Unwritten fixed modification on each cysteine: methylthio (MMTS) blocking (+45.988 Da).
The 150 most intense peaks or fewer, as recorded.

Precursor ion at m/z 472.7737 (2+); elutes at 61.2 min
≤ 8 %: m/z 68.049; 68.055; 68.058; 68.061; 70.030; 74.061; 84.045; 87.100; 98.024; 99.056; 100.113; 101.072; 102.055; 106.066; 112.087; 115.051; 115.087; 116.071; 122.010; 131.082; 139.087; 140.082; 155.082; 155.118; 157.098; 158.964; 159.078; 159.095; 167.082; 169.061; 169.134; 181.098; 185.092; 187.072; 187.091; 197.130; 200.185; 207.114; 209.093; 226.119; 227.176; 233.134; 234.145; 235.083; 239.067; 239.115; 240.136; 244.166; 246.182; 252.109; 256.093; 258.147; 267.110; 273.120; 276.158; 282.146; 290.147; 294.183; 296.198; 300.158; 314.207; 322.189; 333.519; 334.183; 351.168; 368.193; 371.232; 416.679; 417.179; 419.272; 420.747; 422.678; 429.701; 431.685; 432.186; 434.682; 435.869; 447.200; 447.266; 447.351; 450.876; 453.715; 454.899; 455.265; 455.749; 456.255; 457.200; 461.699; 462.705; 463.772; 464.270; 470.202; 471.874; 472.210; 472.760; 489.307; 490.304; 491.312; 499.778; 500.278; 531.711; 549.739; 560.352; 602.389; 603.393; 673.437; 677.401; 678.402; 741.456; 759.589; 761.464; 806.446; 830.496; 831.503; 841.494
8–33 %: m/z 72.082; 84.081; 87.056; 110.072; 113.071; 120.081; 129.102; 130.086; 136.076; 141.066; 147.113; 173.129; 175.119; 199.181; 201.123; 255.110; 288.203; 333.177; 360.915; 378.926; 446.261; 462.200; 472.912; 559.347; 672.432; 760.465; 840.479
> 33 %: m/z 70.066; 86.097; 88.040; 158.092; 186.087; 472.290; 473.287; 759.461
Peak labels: 147.113 = y1, 276.158 = y2, 333.177 = y3, 446.261 = y4, 559.347 = y5, 672.432 = y6, 759.461 = y7, 830.496 = y8, 186.087 = b2, 273.120 = b3, 129.102 = y1-H2O, 130.086 = y1-NH3, 258.147 = y2-H2O, 741.456 = y7-H2O, 371.232 = y7-H2O++, 169.061 = b2-NH3, 255.110 = b3-H2O, 256.093 = b3-NH3, 368.193 = b4-H2O, 87.056 = a1, 158.092 = a2, 463.772 = prec-H2O++, 131.082 = internal-AS-CO, 141.066 = internal-AS-H2O, 159.078 = internal-AS, 173.129 = internal-SL-CO, 187.072 = internal-GE, 199.181 = internal-LL-CO, 201.123 = internal-SL, 227.176 = internal-LL, 282.146 = internal-LGE-H2O, 296.198 = internal-SLL-H2O, 300.158 = internal-LGE, 314.207 = internal-SLL, 84.045 = Imm-E-H2O, 84.081 = Imm-K-NH3, 86.097 = Imm-L/I, 102.055 = Imm-E, 87.100 = Imm-L/I 13C, 159.095 = a2 13C, 187.091 = b2 13C, 200.185 = internal-LL-CO 13C, 334.183 = y3 13C, 447.266 = y4 13C, 464.270 = prec-H2O++ 13C, 560.352 = y5 13C, 673.437 = y6 13C, 760.465 = y7 13C, 761.464 = y7 13C2, 831.503 = y8 13C
Top candidate: NASLLLGEK
Confidence: 99%
Modifications: none
Chemical formula: C41H73N11O14
Error: -1.1 ppm
Intensity explained: 52%
Cleavages seen: 8 of 8
Protein match: Highly divergent homeobox (HDX, Q7Z353)
Organism: Homo sapiens
Stretches of unproven order: none

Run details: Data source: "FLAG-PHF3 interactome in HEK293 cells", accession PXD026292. Sample source (organism): Homo sapiens. The sample: strain: HEK293T; material: cells (anti-FLAG immunoprecipitate); time: 48 h after transfection; extract: glycine eluate, trypsin digest. The proteins had been digested by trypsin. Which instrument and fragmentation? Q Exactive and HCD.